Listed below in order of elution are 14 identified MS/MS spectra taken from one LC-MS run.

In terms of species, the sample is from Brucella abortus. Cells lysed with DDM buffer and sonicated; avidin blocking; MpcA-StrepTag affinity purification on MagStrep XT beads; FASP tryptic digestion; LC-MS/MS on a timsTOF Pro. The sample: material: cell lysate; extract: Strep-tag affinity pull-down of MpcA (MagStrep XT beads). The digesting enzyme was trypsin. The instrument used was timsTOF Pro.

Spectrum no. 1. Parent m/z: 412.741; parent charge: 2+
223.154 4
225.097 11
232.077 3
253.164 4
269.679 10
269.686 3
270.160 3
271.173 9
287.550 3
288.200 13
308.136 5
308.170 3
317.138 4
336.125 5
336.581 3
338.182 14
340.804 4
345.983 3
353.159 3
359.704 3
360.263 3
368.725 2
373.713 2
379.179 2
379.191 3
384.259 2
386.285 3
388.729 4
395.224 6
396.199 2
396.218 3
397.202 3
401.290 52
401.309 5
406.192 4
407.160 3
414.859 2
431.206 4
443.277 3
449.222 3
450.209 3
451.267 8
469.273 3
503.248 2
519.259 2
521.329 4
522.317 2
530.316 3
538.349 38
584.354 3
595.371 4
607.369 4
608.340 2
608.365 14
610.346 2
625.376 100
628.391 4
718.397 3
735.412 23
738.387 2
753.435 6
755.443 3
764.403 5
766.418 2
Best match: AQSHILR (firm)
Bonds covered: 5 of 6
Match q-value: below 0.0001
From protein: Riboflavin biosynthesis protein RibD (ribD, Q57DY3)
Taxon: Brucella abortus
Order not fixed by the main ion series: L6-R7
Explained peaks: 288.200: y2+; 401.290: y3+; 538.349: y4+; 269.679: y4++; 625.376: y5+; 753.435: y6+; 271.173: y2-NH3+; 384.259: y3-NH3+; 521.329: y4-NH3+; 607.369: y5-H2O+; 608.340: y5-NH3+; 735.412: y6-H2O+; 407.160: b4-NH3+; 519.259: b5-H2O+; 225.097: int. SH; 338.182: int. SHI; 353.159: int. QSH; 451.267: int. SHIL

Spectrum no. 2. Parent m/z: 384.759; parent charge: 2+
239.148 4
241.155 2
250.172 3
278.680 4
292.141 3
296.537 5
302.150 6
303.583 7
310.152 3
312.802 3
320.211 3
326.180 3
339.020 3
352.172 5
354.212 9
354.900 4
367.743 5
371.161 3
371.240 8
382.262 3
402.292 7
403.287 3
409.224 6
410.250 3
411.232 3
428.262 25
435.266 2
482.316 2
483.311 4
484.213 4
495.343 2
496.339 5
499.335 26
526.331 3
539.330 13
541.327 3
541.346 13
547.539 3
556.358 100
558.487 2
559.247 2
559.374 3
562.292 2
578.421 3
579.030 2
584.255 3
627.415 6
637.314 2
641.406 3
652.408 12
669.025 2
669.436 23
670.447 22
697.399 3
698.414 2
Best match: VLGPVRK (good)
Bonds covered: 3 of 6
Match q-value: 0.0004
From protein: Carbamoyl phosphate synthase large chain (carB, Q57C24)
Taxon: Brucella abortus
Order not fixed by the main ion series: P4-K7
Explained peaks: 499.335: y4+; 250.172: y4++; 556.358: y5+; 278.680: y5++; 669.436: y6+; 482.316: y4-NH3+; 539.330: y5-NH3+; 652.408: y6-NH3+; 410.250: int. GPVR

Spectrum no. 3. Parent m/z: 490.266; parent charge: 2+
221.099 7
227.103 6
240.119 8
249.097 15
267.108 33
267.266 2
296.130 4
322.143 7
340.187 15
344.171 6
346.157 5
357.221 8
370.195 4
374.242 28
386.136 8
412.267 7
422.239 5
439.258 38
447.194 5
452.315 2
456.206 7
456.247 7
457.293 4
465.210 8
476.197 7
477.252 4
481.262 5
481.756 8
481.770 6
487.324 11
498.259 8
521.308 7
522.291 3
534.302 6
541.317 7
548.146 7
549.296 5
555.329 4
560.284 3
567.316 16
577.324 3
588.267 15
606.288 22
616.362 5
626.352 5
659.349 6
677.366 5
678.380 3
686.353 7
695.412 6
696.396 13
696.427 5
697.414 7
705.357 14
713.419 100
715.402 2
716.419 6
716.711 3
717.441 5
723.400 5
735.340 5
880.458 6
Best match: EHPELVQK (firm)
Bonds covered: 5 of 7
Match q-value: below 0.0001
From protein: Fe-S cluster assembly protein SufB (BruAb1_0940, Q57DI0)
Taxon: Brucella abortus
Order not fixed by the main ion series: E1-H2, Q7-K8
Explained peaks: 374.242: y3+; 487.324: y4+; 616.362: y5+; 713.419: y6+; 267.108: b2+; 606.288: b5+; 705.357: b6+; 695.412: y6-H2O+; 696.396: y6-NH3+; 249.097: b2-H2O+; 677.366: a6+; 481.262: parent-H2O++; 481.756: parent-NH3++; 227.103: int. PE; 340.187: int. PEL; 439.258: int. PELV; 567.316: int. PELVQ

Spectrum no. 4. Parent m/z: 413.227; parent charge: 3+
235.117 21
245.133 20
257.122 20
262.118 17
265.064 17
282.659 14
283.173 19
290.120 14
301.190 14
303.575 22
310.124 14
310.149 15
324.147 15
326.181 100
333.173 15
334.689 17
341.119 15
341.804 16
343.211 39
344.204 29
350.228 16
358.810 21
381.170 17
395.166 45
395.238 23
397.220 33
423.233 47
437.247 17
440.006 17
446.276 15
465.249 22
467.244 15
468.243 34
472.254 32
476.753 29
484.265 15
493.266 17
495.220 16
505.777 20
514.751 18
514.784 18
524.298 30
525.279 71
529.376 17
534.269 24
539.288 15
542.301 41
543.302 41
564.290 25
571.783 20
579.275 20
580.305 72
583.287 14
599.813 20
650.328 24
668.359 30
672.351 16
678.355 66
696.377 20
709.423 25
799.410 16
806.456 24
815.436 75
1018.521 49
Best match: ALTHSSVQAPAR (good)
Bonds covered: 4 of 11
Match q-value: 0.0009
From protein: Ribonuclease 3 (rnc, Q57E81)
Taxon: Brucella abortus
Order not fixed by the main ion series: A1-T3, S5-V7, Q8-A9, P10-R12
Explained peaks: 343.211: y3+; 542.301: y5+; 815.436: y8+; 476.753: y9++; 423.233: b4+; 696.377: b7+; 326.181: y3-NH3+; 397.220: y4-NH3+; 525.279: y5-NH3+; 468.243: y9-NH3++; 678.355: b7-H2O+; 395.238: a4+

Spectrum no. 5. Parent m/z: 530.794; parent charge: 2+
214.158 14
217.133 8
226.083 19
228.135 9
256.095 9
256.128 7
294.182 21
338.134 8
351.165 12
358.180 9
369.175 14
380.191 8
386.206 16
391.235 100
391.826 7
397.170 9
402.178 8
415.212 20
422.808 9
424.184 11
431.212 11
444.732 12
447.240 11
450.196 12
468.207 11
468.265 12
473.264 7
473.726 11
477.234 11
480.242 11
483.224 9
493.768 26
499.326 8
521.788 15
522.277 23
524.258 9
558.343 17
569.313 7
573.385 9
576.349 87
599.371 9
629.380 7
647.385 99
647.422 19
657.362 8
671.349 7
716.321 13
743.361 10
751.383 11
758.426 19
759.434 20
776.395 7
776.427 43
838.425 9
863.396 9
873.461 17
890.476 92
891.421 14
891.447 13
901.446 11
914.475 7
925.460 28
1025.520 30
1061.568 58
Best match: GLNEAGKPFK (firm)
Bonds covered: 7 of 9
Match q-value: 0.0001
From protein: PepSY domain-containing protein (BruAb2_0226, Q579L7)
Taxon: Brucella abortus
Order not fixed by the main ion series: G1-L2, G6-K7
Explained peaks: 294.182: y2+; 391.235: y3+; 576.349: y5+; 647.385: y6+; 776.427: y7+; 890.476: y8+; 914.475: b9+; 758.426: y7-H2O+; 873.461: y8-NH3+; 493.768: y9-NH3++; 397.170: b4-NH3+; 468.207: b5-NH3+; 521.788: parent-H2O++; 522.277: parent-NH3++; 228.135: int. LN; 386.206: int. EAGK

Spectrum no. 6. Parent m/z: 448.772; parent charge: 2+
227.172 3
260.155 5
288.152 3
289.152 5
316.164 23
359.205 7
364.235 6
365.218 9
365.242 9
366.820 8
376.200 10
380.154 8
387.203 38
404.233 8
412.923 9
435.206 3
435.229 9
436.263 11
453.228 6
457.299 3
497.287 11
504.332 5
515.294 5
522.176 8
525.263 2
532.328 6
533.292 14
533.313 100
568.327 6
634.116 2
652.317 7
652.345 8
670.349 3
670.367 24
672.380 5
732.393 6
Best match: ILHPAFAK (firm)
Bonds covered: 4 of 7
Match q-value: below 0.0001
From protein: NAD(P) transhydrogenase subunit alpha part 1 (pntA, Q579I9)
Taxon: Brucella abortus
Order not fixed by the main ion series: F6-K8
Explained peaks: 365.218: y3+; 436.263: y4+; 533.313: y5+; 670.367: y6+; 227.172: b2+; 364.235: b3+; 532.328: b5+; 504.332: a5+; 316.164: int. PAF; 387.203: int. PAFA; 453.228: int. HPAF

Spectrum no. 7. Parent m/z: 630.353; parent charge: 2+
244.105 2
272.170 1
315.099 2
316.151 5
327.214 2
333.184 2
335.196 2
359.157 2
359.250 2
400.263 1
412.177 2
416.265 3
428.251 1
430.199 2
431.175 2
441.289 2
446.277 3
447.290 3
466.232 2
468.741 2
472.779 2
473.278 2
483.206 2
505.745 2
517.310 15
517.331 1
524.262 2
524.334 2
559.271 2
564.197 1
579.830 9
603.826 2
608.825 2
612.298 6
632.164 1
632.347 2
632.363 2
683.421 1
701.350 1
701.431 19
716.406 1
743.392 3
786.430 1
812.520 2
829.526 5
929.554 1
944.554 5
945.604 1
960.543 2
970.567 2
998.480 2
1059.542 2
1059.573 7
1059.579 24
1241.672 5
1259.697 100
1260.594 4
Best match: TVDDKALALASR (firm)
Bonds covered: 8 of 11
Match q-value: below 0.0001
From protein: DUF2059 domain-containing protein (BruAb1_1016, Q57DB8)
Taxon: Brucella abortus
Order not fixed by the main ion series: A6-L7, A10-R12
Explained peaks: 333.184: y3+; 446.277: y4+; 517.310: y5+; 701.431: y7+; 829.526: y8+; 944.554: y9+; 472.779: y9++; 1059.579: y10+; 579.830: y11++; 316.151: b3+; 431.175: b4+; 559.271: b5+; 743.392: b7+; 683.421: y7-H2O+; 612.298: b6-H2O+; 1259.697: parent+; 359.157: int. DDK; 428.251: int. DKAL

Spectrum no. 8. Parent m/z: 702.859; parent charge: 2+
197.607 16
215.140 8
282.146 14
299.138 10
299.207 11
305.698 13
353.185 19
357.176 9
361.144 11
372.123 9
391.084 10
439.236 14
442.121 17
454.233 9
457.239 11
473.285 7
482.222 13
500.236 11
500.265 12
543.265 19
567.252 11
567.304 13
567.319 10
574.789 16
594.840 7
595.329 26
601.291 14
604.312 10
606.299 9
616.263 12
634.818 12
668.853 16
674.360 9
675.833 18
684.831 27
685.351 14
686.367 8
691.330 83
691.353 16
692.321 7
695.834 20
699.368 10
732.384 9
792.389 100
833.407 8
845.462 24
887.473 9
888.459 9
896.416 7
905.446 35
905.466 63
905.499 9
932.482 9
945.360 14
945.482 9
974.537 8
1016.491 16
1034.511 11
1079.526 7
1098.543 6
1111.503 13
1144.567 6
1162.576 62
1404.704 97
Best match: EIGAELTSNDTVR (good)
Bonds covered: 6 of 12
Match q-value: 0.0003
From protein: GabD, succinate-semialdehyde dehydrogenase (gabD, Q57BN6)
Taxon: Brucella abortus
Order not fixed by the main ion series: E1-I2, G3-A4, N9-R13
Explained peaks: 604.312: y5+; 691.330: y6+; 792.389: y7+; 905.466: y8+; 1034.511: y9+; 1162.576: y11+; 500.236: b5+; 887.473: y8-H2O+; 888.459: y8-NH3+; 1016.491: y9-H2O+; 1144.567: y11-H2O+; 282.146: b3-H2O+; 353.185: b4-H2O+; 482.222: b5-H2O+; 215.140: a2+; 1404.704: parent+

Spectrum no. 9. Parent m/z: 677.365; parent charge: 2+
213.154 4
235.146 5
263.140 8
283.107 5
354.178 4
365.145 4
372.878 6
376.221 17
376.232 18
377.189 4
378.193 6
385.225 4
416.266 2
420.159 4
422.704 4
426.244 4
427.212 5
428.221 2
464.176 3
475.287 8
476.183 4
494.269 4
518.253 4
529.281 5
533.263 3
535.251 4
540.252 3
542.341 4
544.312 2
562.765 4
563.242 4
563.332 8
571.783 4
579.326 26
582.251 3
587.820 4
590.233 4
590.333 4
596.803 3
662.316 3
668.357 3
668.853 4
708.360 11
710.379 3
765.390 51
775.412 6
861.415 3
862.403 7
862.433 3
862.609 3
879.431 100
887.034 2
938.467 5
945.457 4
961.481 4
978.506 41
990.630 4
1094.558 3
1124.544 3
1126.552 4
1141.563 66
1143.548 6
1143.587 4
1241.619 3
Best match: IVYVNGEYVAAR (firm)
Bonds covered: 7 of 11
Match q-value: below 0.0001
From protein: Probable branched-chain-amino-acid aminotransferase (BruAb2_0299, Q579F2)
Taxon: Brucella abortus
Order not fixed by the main ion series: I1-V2, V9-R12
Explained peaks: 416.266: y4+; 579.326: y5+; 708.360: y6+; 765.390: y7+; 879.431: y8+; 978.506: y9+; 1141.563: y10+; 376.221: b3+; 475.287: b4+; 775.412: b7+; 938.467: b8+; 861.415: y8-H2O+; 862.403: y8-NH3+; 961.481: y9-NH3+; 1124.544: y10-NH3+; 562.765: y10-NH3++; 668.357: parent-H2O++; 668.853: parent-NH3++; 235.146: int. VY-CO; 263.140: int. VY; 464.176: int. NGEY

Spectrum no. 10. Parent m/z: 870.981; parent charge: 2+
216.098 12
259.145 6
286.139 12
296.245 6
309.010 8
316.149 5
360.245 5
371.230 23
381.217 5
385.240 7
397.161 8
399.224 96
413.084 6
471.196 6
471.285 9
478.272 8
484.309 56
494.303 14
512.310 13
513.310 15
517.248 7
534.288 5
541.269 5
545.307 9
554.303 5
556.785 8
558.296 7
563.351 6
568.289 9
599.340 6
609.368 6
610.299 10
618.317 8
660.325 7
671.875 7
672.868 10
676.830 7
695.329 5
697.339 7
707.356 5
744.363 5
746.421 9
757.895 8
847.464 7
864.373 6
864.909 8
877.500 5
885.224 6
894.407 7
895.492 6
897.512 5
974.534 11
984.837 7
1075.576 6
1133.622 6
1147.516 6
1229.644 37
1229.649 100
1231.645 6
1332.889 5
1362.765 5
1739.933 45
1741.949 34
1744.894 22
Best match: LIGDIPGTQTDTAVALR (good)
Bonds covered: 7 of 16
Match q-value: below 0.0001
From protein: Amino acid ABC transporter, periplasmic amino acid-binding protein (BruAb2_0595, Q578C6)
Taxon: Brucella abortus
Order not fixed by the main ion series: G3-D4, T10-R17
Explained peaks: 974.534: y9+; 1075.576: y10+; 1229.649: y12+; 671.875: y13++; 757.895: y15++; 399.224: b4+; 512.310: b5+; 609.368: b6+; 895.492: b9+; 558.296: y11-NH3++; 381.217: b4-H2O+; 494.303: b5-H2O+; 371.230: a4+; 286.139: int. IGD

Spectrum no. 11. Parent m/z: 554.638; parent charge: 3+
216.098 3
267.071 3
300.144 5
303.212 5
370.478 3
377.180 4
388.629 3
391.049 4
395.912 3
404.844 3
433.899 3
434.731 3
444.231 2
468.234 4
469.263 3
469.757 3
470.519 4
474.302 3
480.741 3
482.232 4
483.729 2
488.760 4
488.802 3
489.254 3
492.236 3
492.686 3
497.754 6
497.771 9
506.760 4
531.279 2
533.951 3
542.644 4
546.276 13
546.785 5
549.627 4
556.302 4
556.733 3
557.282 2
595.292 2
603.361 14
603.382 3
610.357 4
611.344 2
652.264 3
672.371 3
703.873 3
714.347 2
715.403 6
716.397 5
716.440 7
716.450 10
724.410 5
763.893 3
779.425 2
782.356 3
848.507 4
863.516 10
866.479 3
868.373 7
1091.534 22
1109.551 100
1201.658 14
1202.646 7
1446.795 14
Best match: SQNLQDLFLNSVRK (good)
Bonds covered: 6 of 13
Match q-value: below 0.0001
From protein: RNA-binding protein Hfq (hfq, P0C107)
Taxon: Brucella abortus
Order not fixed by the main ion series: S1-Q2, N3-D6, N10-V12, R13-K14
Explained peaks: 303.212: y2+; 603.361: y5+; 716.440: y6+; 863.516: y7+; 488.802: y8++; 1446.795: y12+; 216.098: b2+; 1201.658: y10-H2O+; 1202.646: y10-NH3+; 715.403: y12-NH3++; 779.425: y13-NH3++; 782.356: b7-NH3+

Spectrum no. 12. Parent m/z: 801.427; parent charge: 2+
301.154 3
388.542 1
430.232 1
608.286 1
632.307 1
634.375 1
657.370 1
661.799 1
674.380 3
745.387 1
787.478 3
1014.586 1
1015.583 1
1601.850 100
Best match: KGDTGENLIGLLESR (good)
Bonds covered: 4 of 14
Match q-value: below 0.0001
From protein: Small ribosomal subunit protein uS4 (rpsD, Q57DS5)
Taxon: Brucella abortus
Order not fixed by the main ion series: K1-D3, T4-E6, N7-L8, G10-R15
Explained peaks: 674.380: y6+; 787.478: y7+; 1014.586: y9+; 301.154: b3+; 1601.850: parent+; 1015.583: y9+ iso1

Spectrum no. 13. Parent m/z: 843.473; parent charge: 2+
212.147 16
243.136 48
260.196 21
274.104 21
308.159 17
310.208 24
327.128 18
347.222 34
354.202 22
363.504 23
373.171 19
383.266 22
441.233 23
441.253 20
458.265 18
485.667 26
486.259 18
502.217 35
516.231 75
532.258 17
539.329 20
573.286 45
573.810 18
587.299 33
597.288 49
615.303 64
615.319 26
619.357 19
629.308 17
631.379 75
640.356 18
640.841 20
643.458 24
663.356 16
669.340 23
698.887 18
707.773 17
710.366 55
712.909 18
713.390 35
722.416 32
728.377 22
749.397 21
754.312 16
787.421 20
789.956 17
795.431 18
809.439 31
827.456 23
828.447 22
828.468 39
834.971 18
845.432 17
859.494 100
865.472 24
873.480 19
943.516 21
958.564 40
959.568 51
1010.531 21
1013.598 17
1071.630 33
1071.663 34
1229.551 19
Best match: IETGDVIVDIGQVTVK (good)
Bonds covered: 7 of 15
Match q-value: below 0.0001
From protein: Probable periplasmic serine endoprotease DegP-like (BruAb1_1389, Q57CB4)
Taxon: Brucella abortus
Order not fixed by the main ion series: I1-E2, T3-D5, D9-I10, G11-V13, T14-K16
Explained peaks: 347.222: y3+; 631.379: y6+; 859.494: y8+; 958.564: y9+; 1071.630: y10+; 722.416: y14++; 243.136: b2+; 516.231: b5+; 615.303: b6+; 728.377: b7+; 827.456: b8+; 663.356: y13-NH3++; 713.390: y14-H2O++; 597.288: b6-H2O+; 710.366: b7-H2O+; 809.439: b8-H2O+; 834.971: parent-NH3++; 274.104: int. TGD; 373.171: int. TGDV

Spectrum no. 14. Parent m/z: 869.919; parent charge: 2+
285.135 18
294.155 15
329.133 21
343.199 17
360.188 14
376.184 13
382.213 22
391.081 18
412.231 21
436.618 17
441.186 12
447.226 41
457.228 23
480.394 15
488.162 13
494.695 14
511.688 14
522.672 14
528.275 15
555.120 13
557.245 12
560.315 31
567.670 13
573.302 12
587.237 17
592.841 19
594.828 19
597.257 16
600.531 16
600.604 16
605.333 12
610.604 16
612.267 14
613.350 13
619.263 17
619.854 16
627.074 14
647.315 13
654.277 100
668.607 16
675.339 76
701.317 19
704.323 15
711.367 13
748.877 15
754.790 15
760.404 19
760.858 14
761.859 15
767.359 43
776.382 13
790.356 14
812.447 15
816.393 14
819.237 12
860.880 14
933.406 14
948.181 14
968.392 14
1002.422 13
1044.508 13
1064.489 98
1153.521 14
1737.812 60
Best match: AFIDLDPEALGSDTM[Oxidation]K (firm)
Bonds covered: 8 of 15
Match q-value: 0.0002
From protein: Probable sugar-binding periplasmic protein (BruAb2_0537, O06875)
Taxon: Brucella abortus
Order not fixed by the main ion series: A1-F2, P7-A9, S12-K16
Explained peaks: 597.257: y5+; 654.277: y6+; 767.359: y7+; 1064.489: y10+; 704.323: y13++; 760.858: y14++; 447.226: b4+; 560.315: b5+; 675.339: b6+; 457.228: int. IDLD